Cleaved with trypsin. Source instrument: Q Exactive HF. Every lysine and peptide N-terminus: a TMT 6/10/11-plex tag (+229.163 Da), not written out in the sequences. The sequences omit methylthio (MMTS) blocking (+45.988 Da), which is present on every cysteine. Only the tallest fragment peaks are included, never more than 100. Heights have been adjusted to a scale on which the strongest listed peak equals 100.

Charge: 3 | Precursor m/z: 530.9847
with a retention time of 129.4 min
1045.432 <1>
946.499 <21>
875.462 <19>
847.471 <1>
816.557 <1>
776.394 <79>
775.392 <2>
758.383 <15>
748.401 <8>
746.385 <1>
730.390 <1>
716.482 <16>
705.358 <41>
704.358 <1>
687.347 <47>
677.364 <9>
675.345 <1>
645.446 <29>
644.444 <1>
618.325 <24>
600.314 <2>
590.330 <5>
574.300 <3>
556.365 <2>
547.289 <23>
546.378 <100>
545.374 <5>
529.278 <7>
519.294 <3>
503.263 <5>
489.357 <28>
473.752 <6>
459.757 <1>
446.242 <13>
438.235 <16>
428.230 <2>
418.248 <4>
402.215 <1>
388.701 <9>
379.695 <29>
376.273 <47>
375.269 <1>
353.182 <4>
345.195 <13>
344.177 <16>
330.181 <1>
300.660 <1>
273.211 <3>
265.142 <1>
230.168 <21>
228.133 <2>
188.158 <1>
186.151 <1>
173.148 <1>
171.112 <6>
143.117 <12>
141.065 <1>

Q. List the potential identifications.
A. DTTASAVAVGLK
P(correct): 99%

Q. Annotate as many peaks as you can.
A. 143.117 -> AV-CO internal; 171.112 -> AV internal; 228.133 -> AVG internal; 230.168 -> tag ion; 345.195 -> b1; 376.273 -> y1; 418.248 -> a2; 428.230 -> b2-H2O; 446.242 -> b2; 489.357 -> y2; 519.294 -> a3; 529.278 -> b3-H2O; 546.378 -> y3; 547.289 -> b3; 590.330 -> a4; 600.314 -> b4-H2O; 618.325 -> b4; 645.446 -> y4; 677.364 -> a5; 687.347 -> b5-H2O; 705.358 -> b5; 716.482 -> y5; 748.401 -> a6; 758.383 -> b6-H2O; 776.394 -> b6; 847.471 -> a7; 875.462 -> b7; 946.499 -> b8

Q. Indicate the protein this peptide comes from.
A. Trifunctional enzyme subunit alpha, mitochondrial (Hadha, Q64428, Rattus norvegicus), residues 520 to 531.

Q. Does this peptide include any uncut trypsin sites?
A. No missed sites.

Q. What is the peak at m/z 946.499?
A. The peak at m/z 946.499 is the ion b8, which here means the first 8 residues (DTTASAVA), charge 1+.

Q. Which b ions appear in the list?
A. b1, b2, b3, b4, b5, b6, b7 and b8.